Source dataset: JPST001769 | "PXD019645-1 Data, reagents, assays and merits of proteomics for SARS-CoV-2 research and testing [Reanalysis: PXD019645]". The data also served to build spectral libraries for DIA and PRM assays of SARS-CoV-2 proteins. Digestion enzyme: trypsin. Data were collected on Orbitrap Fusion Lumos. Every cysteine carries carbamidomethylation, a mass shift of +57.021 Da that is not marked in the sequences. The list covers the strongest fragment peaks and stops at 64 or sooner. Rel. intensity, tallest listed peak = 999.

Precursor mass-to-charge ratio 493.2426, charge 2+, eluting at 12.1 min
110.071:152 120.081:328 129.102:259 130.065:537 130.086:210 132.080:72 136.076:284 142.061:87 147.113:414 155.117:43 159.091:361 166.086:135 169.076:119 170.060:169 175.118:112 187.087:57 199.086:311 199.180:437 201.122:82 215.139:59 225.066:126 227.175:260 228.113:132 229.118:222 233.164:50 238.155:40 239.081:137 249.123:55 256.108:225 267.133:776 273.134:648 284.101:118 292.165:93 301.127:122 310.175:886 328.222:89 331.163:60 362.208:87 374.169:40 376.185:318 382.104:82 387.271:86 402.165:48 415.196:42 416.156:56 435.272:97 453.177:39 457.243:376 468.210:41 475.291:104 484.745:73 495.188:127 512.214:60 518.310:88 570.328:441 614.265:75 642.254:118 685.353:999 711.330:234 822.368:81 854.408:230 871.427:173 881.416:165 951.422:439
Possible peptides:
- NWDLFYK, 99%
Monoisotopic mass: 984.4705 Da; Error: +0.1 ppm; Intensity explained: 52%; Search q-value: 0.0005; Neutral mass: 984.471 Da; Order not fixed by the main ion series: none
What each peak is:
110.071 152 unassigned
120.081 328 immonium F
129.102 259 y1-H2O
130.065 537 unassigned
130.086 210 y1-NH3
132.080 72 unassigned
136.076 284 immonium Y
142.061 87 unassigned
147.113 414 y1
155.117 43 unassigned
159.091 361 immonium W
166.086 135 unassigned
169.076 119 unassigned
170.060 169 unassigned
175.118 112 unassigned
187.087 57 unassigned
199.086 311 unassigned
199.180 437 unassigned
201.122 82 internal DL-CO
215.139 59 unassigned
225.066 126 unassigned
227.175 260 unassigned
228.113 132 unassigned
229.118 222 internal DL
233.164 50 unassigned
238.155 40 unassigned
239.081 137 unassigned
249.123 55 unassigned
256.108 225 unassigned
267.133 776 unassigned
273.134 648 a2
284.101 118 b2-NH3
292.165 93 y2-H2O
301.127 122 b2
310.175 886 y2
328.222 89 unassigned
331.163 60 unassigned
362.208 87 unassigned
374.169 40 unassigned
376.185 318 internal DLF
382.104 82 unassigned
387.271 86 unassigned
402.165 48 unassigned
415.196 42 internal WDL
416.156 56 b3
435.272 97 unassigned
453.177 39 unassigned
457.243 376 y3
468.210 41 unassigned
475.291 104 unassigned
484.745 73 unassigned
495.188 127 unassigned
512.214 60 b4-NH3
518.310 88 unassigned
570.328 441 y4
614.265 75 unassigned
642.254 118 unassigned
685.353 999 y5
711.330 234 unassigned
822.368 81 unassigned
854.408 230 y6-NH3
871.427 173 y6
881.416 165 unassigned
951.422 439 unassigned